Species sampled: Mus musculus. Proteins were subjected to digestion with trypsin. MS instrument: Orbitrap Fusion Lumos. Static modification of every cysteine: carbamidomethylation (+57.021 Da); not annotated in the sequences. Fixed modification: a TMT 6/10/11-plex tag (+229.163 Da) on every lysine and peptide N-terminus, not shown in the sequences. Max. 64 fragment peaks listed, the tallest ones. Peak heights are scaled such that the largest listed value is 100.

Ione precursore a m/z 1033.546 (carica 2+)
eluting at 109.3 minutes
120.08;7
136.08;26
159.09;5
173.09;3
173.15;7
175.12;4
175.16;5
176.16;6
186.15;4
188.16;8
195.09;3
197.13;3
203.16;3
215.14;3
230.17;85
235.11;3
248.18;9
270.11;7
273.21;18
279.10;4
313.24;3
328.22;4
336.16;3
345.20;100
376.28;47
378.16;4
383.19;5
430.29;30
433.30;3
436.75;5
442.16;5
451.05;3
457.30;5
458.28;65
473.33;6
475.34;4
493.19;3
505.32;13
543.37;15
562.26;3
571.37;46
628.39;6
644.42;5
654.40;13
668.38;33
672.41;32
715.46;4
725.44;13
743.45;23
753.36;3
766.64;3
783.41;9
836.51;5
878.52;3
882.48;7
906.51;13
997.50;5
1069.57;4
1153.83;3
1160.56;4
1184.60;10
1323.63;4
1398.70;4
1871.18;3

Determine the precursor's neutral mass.
It is 2065.077 Da, since (m/z − 1.00728) × 2 gives that value.

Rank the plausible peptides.
DLLTAYYDVDYEK (confidence 99%)

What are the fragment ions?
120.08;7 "n/a"
136.08;26 "imm(Y)"
159.09;5 "n/a"
173.09;3 "internal TA"
173.15;7 "n/a"
175.12;4 "n/a"
175.16;5 "n/a"
176.16;6 "n/a"
186.15;4 "n/a"
188.16;8 "n/a"
195.09;3 "n/a"
197.13;3 "internal LT-H2O"
203.16;3 "n/a"
215.14;3 "internal LT"
230.17;85 "whole tag"
235.11;3 "internal AY"
248.18;9 "n/a"
270.11;7 "n/a"
273.21;18 "n/a"
279.10;4 "internal YD"
313.24;3 "n/a"
328.22;4 "internal LLT"
336.16;3 "internal TAY"
345.20;100 "b1"
376.28;47 "y1"
378.16;4 "internal YDV"
383.19;5 "n/a"
430.29;30 "a2"
433.30;3 "n/a"
436.75;5 "n/a"
442.16;5 "internal YYD"
451.05;3 "n/a"
457.30;5 "n/a"
458.28;65 "b2"
473.33;6 "n/a"
475.34;4 "n/a"
493.19;3 "internal YDVD"
505.32;13 "y2"
543.37;15 "a3"
562.26;3 "n/a"
571.37;46 "b3"
628.39;6 "n/a"
644.42;5 "a4"
654.40;13 "b4-H2O"
668.38;33 "y3"
672.41;32 "b4"
715.46;4 "a5"
725.44;13 "b5-H2O"
743.45;23 "b5"
753.36;3 "n/a"
766.64;3 "n/a"
783.41;9 "y4"
836.51;5 "n/a"
878.52;3 "a6"
882.48;7 "y5"
906.51;13 "b6"
997.50;5 "y6"
1069.57;4 "b7"
1153.83;3 "n/a"
1160.56;4 "y7"
1184.60;10 "b8"
1323.63;4 "y8"
1398.70;4 "b10"
1871.18;3 "n/a"